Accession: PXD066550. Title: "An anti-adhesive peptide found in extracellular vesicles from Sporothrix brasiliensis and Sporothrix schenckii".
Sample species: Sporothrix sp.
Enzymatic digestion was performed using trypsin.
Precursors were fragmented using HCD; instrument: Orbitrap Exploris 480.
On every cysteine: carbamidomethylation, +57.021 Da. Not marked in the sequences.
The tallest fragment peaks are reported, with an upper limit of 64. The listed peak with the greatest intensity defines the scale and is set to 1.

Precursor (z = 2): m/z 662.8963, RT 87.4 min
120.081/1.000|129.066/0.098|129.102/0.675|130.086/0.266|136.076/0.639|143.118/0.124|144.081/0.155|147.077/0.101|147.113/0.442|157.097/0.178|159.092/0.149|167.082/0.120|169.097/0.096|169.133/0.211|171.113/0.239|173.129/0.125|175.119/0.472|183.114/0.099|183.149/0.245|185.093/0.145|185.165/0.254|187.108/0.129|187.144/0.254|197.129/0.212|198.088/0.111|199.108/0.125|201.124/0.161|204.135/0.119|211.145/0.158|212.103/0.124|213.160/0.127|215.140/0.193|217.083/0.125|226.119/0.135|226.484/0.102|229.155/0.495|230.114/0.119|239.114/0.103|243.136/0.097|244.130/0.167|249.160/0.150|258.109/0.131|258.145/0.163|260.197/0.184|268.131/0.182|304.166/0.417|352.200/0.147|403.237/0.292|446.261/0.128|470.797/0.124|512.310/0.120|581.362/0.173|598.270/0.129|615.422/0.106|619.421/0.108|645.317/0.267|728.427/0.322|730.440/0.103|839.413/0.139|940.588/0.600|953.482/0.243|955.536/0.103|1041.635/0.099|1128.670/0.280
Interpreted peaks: {"y(8)": 940.588, "y(1)": 175.119, "y(10)": 1128.670, "b(2)": 197.129, "a(2)": 169.133, "y(8)^2": 470.797, "y(9)-H2O^2": 512.310, "y(5)": 615.422, "y(6)": 730.440, "y(9)": 1041.635}
Top hit: VPSTPLDLTLIR [99%]
Modified residues: none
Calculated mass: 1323.7762 Da
Precursor mass error: +1.4 ppm
Bond coverage: 6 of 11
Residues the ladder does not order: V1-P2, P5-L6, L8-I11